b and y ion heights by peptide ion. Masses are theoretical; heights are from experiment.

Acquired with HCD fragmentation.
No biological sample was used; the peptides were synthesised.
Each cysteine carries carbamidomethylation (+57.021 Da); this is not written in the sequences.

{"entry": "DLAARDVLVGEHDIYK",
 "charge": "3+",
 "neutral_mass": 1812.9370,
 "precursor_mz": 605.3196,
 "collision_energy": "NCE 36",
 "ions": [[147.113, 260, "y1"], [229.118, 320, "b2"], [300.155, 60, "b3"], [310.176, 250, "y2"], [321.664, 40, "b6++"], [338.177, 140, "y5++"], [371.193, 40, "b4"], [402.698, 10, "y6++"], [423.260, 140, "y3"], [431.209, 180, "y7++"], [480.743, 110, "y8++"], [527.294, 80, "b5"], [538.287, 170, "y4"], [638.836, 300, "b12++"], [642.321, 579, "b6"], [644.333, 30, "y11++"], [675.346, 250, "y5"], [696.349, 669, "b13++"], [741.389, 999, "b7"], [752.891, 60, "b14++"], [757.902, 80, "y13++"], [793.420, 330, "y14++"], [804.389, 60, "y6"], [834.423, 10, "b15++"], [854.473, 989, "b8"], [861.410, 649, "y7"], [953.541, 170, "b9"], [960.479, 250, "y8"], [1010.563, 80, "b10"], [1073.563, 40, "y9"], [1139.605, 200, "b11"], [1276.664, 20, "b12"]]}

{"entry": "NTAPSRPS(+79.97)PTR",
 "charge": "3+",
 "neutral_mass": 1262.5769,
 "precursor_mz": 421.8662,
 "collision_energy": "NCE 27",
 "ions": [[175.119, 110, "y1"], [216.098, 310, "b2"], [287.135, 50, "b3"], [319.139, 20, "y5++"], [373.219, 230, "y3"], [489.232, 999, "y8++"], [524.750, 360, "y9++"], [575.274, 40, "y10++"], [637.271, 30, "y5"]]}

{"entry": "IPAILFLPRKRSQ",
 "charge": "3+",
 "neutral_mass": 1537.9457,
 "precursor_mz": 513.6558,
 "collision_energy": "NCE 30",
 "ions": [[147.076, 333, "y1"], [211.144, 76, "b2"], [282.181, 91, "b3"], [395.265, 30, "b4"], [516.309, 197, "y8++"], [572.851, 378, "y9++"], [629.393, 666, "y10++"], [664.912, 999, "y11++"], [713.438, 862, "y12++"]]}

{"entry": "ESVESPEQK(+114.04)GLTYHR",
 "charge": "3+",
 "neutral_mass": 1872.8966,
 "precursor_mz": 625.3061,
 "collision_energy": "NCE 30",
 "ions": [[175.119, 90, "y1"], [217.082, 100, "b2"], [288.648, 20, "y4++"], [312.178, 70, "y2"], [316.150, 60, "b3"], [373.701, 10, "y6++"], [475.241, 100, "y3"], [494.770, 60, "y7++"], [558.799, 70, "y8++"], [576.289, 190, "y4"], [623.320, 60, "y9++"], [671.847, 999, "y10++"], [689.373, 60, "y5"], [715.363, 679, "y11++"], [746.394, 290, "y6"], [779.884, 300, "y12++"], [829.418, 130, "y13++"], [872.934, 50, "y14++"], [988.532, 80, "y7"], [1116.591, 50, "y8"], [1245.633, 20, "y9"]]}

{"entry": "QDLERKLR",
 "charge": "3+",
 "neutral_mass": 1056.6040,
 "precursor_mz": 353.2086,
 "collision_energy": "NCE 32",
 "ions": [[175.119, 629, "y1"], [286.703, 549, "y4++"], [288.203, 370, "y2"], [351.224, 919, "y5++"], [407.767, 999, "y6++"], [416.298, 280, "y3"], [465.280, 869, "y7++"]]}

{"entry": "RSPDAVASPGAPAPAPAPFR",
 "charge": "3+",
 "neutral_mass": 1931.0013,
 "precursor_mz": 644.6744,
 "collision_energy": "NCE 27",
 "ions": [[294.169, 180, "y5++"], [313.666, 30, "b6++"], [349.185, 110, "b7++"], [378.214, 569, "y7++"], [392.701, 120, "b8++"], [413.732, 50, "y8++"], [419.240, 50, "y3"], [441.227, 10, "b9++"], [456.220, 40, "b4"], [462.259, 320, "y9++"], [469.738, 230, "b10++"], [490.277, 20, "y4"], [497.777, 30, "y10++"], [505.257, 60, "b11++"], [527.257, 60, "b5"], [553.783, 200, "b12++"], [574.814, 260, "y12++"], [587.330, 450, "y5"], [589.302, 60, "b13++"], [618.330, 30, "y13++"], [626.326, 200, "b6"], [637.828, 30, "b14++"], [658.367, 50, "y6"], [697.363, 290, "b7"], [755.420, 999, "y7"], [784.395, 589, "b8"], [826.457, 110, "y8"], [923.510, 919, "y9"], [938.469, 160, "b10"], [994.547, 30, "y10"], [1009.506, 669, "b11"], [1051.568, 50, "y11"], [1148.621, 90, "y12"], [1177.596, 160, "b13"], [1235.653, 20, "y13"]]}

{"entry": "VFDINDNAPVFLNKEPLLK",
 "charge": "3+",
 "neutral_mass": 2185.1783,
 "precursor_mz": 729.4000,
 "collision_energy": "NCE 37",
 "ions": [[147.113, 310, "y1"], [187.144, 10, "y3++"], [247.144, 430, "b2"], [260.197, 390, "y2"], [362.171, 889, "b3"], [373.281, 60, "y3"], [421.261, 10, "y7++"], [470.334, 999, "y4"], [477.803, 20, "y8++"], [551.337, 130, "y9++"], [599.376, 170, "y5"], [600.871, 30, "y10++"], [649.398, 290, "y11++"], [684.916, 60, "y12++"], [704.325, 10, "b6"], [727.471, 150, "y6"], [741.938, 20, "y13++"], [799.451, 40, "y14++"], [841.514, 290, "y7"], [856.473, 30, "y15++"], [889.405, 40, "b8"], [954.598, 180, "y8"], [986.458, 20, "b9"], [1101.667, 250, "y9"], [1200.735, 70, "y10"], [1297.788, 480, "y11"], [1368.825, 70, "y12"], [1482.868, 20, "y13"], [1597.895, 20, "y14"]]}

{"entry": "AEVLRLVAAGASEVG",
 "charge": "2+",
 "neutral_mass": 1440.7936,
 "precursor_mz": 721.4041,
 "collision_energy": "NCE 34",
 "ions": [[175.108, 619, "y2"], [201.087, 350, "b2"], [300.155, 160, "b3"], [304.150, 40, "y3"], [391.182, 40, "y4"], [391.250, 60, "b7++"], [413.239, 30, "b4"], [426.769, 170, "b8++"], [462.287, 140, "b9++"], [490.798, 270, "b10++"], [526.317, 80, "b11++"], [569.341, 230, "b5"], [569.833, 40, "b12++"], [590.278, 30, "y7"], [682.425, 250, "b6"], [781.493, 899, "b7"], [852.530, 859, "b8"], [923.567, 709, "b9"], [980.589, 679, "b10"], [1029.569, 30, "y11"], [1051.626, 569, "b11"], [1138.658, 320, "b12"], [1142.653, 50, "y12"], [1241.721, 20, "y13"], [1267.700, 999, "b13"]]}

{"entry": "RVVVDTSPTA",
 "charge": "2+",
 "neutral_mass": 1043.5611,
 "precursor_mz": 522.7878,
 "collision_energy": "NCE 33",
 "ions": [[191.103, 100, "y2"], [256.177, 10, "b2"], [288.155, 619, "y3"], [355.245, 40, "b3"], [375.187, 30, "y4"], [454.314, 70, "b4"], [478.264, 30, "b9++"], [569.341, 210, "b5"], [670.388, 160, "b6"], [757.420, 999, "b7"], [955.521, 20, "b9"]]}

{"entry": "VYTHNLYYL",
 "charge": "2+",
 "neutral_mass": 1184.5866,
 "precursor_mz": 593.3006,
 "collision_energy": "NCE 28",
 "ions": [[132.102, 370, "y1"], [263.139, 40, "b2"], [295.165, 739, "y2"], [364.690, 40, "b6++"], [446.222, 20, "b7++"], [458.229, 20, "y3"], [501.246, 60, "b4"], [615.289, 210, "b5"], [728.373, 789, "b6"], [891.436, 999, "b7"], [923.462, 30, "y7"], [1054.499, 200, "b8"], [1086.526, 20, "y8"]]}

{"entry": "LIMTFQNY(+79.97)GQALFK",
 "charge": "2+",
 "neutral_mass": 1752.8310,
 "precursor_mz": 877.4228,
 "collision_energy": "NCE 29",
 "ions": [[147.113, 240, "y1"], [227.175, 999, "b2"], [294.181, 490, "y2"], [358.216, 80, "b3"], [407.265, 130, "y3"], [459.264, 90, "b4"], [478.302, 230, "y4"], [648.295, 210, "y10++"], [663.382, 250, "y6"], [698.818, 70, "y11++"], [764.339, 110, "y12++"], [906.412, 250, "y7"], [1020.455, 799, "y8"], [1148.514, 100, "y9"], [1295.582, 549, "y10"], [1396.630, 390, "y11"], [1527.670, 290, "y12"]]}

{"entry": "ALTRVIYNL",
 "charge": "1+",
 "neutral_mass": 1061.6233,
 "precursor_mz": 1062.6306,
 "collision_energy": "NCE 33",
 "ions": [[185.128, 227, "b2"], [246.145, 136, "y2"], [286.176, 182, "b3"], [409.208, 91, "y3"], [442.277, 999, "b4"], [541.346, 318, "b5"], [654.430, 227, "b6"], [777.462, 136, "y6"], [817.493, 363, "b7"], [878.509, 136, "y7"], [931.536, 636, "b8"]]}

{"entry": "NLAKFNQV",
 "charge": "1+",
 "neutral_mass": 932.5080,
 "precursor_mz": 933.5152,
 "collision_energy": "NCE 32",
 "ions": [[228.134, 999, "b2"], [299.171, 839, "b3"], [360.188, 70, "y3"], [427.266, 260, "b4"], [574.335, 859, "b5"], [635.351, 659, "y5"], [688.378, 320, "b6"], [706.388, 350, "y6"], [816.436, 310, "b7"]]}